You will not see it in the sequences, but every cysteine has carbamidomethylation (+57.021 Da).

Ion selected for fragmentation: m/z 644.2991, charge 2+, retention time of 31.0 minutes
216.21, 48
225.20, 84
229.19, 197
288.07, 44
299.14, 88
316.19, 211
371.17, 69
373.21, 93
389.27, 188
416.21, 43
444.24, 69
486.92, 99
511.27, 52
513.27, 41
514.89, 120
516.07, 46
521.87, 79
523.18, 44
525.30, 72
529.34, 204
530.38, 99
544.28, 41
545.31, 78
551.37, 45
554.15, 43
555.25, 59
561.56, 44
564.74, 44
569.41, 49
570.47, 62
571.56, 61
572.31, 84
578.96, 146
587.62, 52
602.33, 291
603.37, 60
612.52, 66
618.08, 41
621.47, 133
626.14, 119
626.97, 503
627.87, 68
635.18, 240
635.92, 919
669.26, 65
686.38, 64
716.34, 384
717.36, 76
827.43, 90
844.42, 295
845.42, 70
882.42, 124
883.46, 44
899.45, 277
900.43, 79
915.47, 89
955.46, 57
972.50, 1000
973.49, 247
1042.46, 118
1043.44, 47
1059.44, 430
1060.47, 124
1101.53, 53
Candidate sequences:
  WEGAQNGRCPL | very strong
Formula: C54H82N18O17S
Precursor error: +0.8 ppm
Matched intensity: 65%
Bond coverage: 10 of 10
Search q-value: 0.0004
From protein: Polymeric immunoglobulin receptor (PIGR, P01833)
Species: Homo sapiens
Order not fixed by the main ion series: none
Ions assigned: y2 at 229.19 | y3 at 389.27 | y4 at 545.31 | y5 at 602.33 | y6 at 716.34 | y7 at 844.42 | y8 at 915.47 | y9 at 972.50 | y9++ at 486.92 | y10 at 1101.53 | y10++ at 551.37 | b2 at 316.19 | b3 at 373.21 | b4 at 444.24 | b5 at 572.31 | b6 at 686.38 | b8 at 899.45 | b9 at 1059.44 | b10++ at 578.96 | y3-H2O at 371.17 | y7-NH3 at 827.43 | y9-NH3 at 955.46 | b2-NH3 at 299.14 | b5-NH3 at 555.25 | b6-NH3 at 669.26 | b8-NH3 at 882.42 | b9-NH3 at 1042.46 | a4 at 416.21 | a5 at 544.28 | prec-H2O++ at 635.18 | y5 isotope at 603.37 | y6 isotope at 717.36 | y7 isotope at 845.42 | b8-NH3 isotope at 883.46 | b8 isotope at 900.43 | y9 isotope at 973.49 | b9-NH3 isotope at 1043.44 | b9 isotope at 1060.47

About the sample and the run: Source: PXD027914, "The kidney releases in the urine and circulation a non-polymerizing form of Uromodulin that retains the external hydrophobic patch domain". Organism of origin: Homo sapiens. Recorded for this sample: method: Orbitrap Fusion Lumos, chymotrypsin digest, CID. Peptides were produced with chymotrypsin as the protease. Ions fragmented via CID. Fragment tolerance: 0.5 m/z.